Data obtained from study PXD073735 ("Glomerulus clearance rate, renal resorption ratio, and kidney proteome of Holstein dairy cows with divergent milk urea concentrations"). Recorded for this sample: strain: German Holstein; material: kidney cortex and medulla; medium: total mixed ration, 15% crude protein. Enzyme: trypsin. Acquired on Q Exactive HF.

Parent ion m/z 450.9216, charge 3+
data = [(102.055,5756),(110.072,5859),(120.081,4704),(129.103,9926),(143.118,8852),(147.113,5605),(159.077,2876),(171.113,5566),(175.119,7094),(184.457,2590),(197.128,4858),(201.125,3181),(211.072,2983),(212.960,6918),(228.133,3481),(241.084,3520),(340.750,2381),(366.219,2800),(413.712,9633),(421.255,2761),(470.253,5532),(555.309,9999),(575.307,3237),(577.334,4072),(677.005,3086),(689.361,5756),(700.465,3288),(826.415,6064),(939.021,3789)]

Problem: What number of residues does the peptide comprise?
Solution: Its length is 13 residues.

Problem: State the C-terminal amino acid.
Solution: R (arginine).

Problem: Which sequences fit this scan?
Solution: AGLGILHNTEGIR (confident)

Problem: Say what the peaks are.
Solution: imm(E) = 102.055, imm(H) = 110.072, y1+ = 175.119, int(GLG) = 228.133, y7++ = 413.712, int(GILH) = 421.255, y8++ = 470.253, y10++ = 555.309, y5+ = 575.307, y6+ = 689.361, y7+ = 826.415

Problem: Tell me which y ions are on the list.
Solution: y1, y5, y6, y7, y8 and y10.

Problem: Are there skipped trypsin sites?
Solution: No, none.

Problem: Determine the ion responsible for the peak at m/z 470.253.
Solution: The peak at m/z 470.253 is assigned to y8++, which represents the last 8 residues (LHNTEGIR), charge 2+.